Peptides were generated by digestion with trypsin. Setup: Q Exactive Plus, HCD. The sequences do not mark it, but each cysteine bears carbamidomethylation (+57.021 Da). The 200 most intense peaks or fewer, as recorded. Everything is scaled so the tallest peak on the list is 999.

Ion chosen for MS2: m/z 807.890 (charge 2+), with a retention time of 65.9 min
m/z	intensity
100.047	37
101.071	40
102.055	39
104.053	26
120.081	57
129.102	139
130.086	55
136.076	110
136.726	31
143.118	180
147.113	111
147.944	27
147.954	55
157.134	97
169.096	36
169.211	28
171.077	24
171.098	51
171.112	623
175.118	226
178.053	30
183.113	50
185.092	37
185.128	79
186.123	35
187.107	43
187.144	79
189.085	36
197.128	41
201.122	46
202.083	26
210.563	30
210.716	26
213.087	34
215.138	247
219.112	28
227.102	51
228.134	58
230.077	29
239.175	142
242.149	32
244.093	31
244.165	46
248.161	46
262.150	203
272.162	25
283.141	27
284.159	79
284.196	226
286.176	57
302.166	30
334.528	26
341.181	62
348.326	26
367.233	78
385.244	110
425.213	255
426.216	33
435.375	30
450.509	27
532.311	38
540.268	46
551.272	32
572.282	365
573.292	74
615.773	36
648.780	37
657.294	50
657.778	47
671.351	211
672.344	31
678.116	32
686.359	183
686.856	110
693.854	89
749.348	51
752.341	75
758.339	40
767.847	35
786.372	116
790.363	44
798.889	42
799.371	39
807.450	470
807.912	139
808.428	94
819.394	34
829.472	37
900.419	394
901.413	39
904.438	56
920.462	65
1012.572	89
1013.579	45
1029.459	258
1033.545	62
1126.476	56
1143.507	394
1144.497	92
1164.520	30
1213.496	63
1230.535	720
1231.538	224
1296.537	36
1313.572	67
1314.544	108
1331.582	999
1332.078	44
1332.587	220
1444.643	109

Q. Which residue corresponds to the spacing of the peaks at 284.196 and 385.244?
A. Delta = 101.048; match: threonine (T) (residue mass 101.048).

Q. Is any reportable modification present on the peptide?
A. No, none to report.

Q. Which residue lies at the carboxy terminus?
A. R, that is, arginine.

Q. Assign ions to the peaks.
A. 102.06 [imm(E)] | 120.08 [imm(F)] | 136.08 [imm(Y)] | 143.12 [a2] | 157.13 [int. AI-CO] | 171.08 [int. TS-H2O] | 171.11 [b2] | 175.12 [y1] | 185.13 [int. AI] | 187.14 [int. IT-CO] | 189.09 [int. TS] | 197.13 [int. IT-H2O] | 202.08 [int. SN] | 215.14 [int. IT] | 230.08 [int. ND] | 244.09 [int. NE] | 262.15 [y2] | 284.20 [b3] | 286.18 [int. AIT] | 367.23 [b4-H2O] | 385.24 [b4] | 425.21 [y3] | 426.22 [y3 isotope] | 572.28 [y4] | 615.77 [y10 2+] | 657.29 [y11-H2O 2+] | 657.78 [y11-NH3 2+] | 671.35 [y5] | 749.35 [y13-H2O 2+] | 786.37 [y6] | 798.89 [parent-H2O 2+] | 799.37 [parent-NH3 2+] | 900.42 [y7] | 1029.46 [y8] | 1126.48 [y9-NH3] | 1143.51 [y9] | 1230.54 [y10] | 1231.54 [y10 isotope] | 1313.57 [y11-H2O] | 1314.54 [y11-NH3] | 1331.58 [y11] | 1332.59 [y11 isotope]

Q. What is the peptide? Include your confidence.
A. VAITSNENDVFYSR
ID confidence: 99%

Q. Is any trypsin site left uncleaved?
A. None were missed.

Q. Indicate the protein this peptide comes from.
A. BFN domain-containing protein (AXG93_4485s1230, A0A176WIE1), residues 214 to 227 (not unique: other genes encoding it, 1).

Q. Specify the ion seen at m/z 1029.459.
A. It is y8 at m/z 1029.459: the last 8 residues (ENDVFYSR), charge 1+.

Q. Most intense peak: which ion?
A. The peak at m/z 1331.582 belongs to y11, i.e. the last 11 residues (TSNENDVFYSR), charge 1+.